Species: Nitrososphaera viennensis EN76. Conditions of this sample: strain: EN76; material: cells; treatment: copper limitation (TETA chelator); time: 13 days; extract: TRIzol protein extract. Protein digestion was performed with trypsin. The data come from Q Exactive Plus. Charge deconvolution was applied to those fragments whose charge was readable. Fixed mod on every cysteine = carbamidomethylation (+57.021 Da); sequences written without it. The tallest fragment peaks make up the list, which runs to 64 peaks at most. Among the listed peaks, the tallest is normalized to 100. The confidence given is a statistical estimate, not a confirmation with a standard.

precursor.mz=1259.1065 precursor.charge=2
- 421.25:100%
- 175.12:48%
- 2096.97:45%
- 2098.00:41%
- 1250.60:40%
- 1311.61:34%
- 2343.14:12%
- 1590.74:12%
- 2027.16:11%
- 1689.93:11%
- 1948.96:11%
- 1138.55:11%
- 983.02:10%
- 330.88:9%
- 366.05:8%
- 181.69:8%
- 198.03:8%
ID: IESNTMNFRLPSAEEYVDFVR
Chance of being right: 0.60
Annotated peaks: 175.12: y1; 421.25: y3; 1250.60: p-NH3++; 1311.61: y11; 1590.74: b14; 2096.97: b18; 2343.14: b20